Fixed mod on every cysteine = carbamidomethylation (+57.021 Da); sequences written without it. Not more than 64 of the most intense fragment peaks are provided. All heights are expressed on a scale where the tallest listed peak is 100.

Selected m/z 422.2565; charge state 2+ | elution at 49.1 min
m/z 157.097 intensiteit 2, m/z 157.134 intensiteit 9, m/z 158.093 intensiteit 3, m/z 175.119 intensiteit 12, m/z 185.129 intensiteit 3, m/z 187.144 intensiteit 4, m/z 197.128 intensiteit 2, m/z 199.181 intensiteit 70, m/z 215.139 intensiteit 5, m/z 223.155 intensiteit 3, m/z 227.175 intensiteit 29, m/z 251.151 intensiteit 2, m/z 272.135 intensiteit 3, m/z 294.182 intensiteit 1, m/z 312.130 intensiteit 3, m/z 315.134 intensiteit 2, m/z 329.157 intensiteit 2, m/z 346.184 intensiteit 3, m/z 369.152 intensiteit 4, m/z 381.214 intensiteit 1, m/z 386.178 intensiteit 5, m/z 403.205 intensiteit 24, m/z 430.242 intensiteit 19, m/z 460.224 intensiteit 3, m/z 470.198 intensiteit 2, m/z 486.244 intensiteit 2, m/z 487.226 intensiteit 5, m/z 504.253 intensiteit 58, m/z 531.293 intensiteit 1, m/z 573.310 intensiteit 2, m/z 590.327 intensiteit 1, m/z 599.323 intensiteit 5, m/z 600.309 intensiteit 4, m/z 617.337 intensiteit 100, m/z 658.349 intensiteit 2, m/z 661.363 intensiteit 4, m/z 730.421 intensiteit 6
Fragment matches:
m/z 158.093: y1-NH3
m/z 175.119: y1
m/z 187.144: internal IT-CO
m/z 197.128: internal IT-H2O
m/z 199.181: a2
m/z 215.139: internal IT
m/z 227.175: b2
m/z 272.135: y2-NH3
m/z 329.157: y3-NH3
m/z 346.184: y3
m/z 386.178: y4-NH3
m/z 403.205: y4
m/z 486.244: y5-H2O
m/z 487.226: y5-NH3
m/z 504.253: y5
m/z 599.323: y6-H2O
m/z 600.309: y6-NH3
m/z 617.337: y6
m/z 730.421: y7
Candidate sequences:
1) LIITGGNR: very strong
Elemental formula: C36H66N12O11
Calculated mass: 842.4974 Da
Mass error: +1.2 ppm
Intensity explained: 84%
Cleavages seen: 6 of 7
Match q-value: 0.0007
Organism: Pseudomonas aeruginosa

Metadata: The sample was obtained from Pseudomonas aeruginosa PAO1. Sample details: material: cells; medium: M9 minimal medium; time: 16 h (mid-log phase). The protein sample was treated with trypsin for digestion. Instrument | Q Exactive.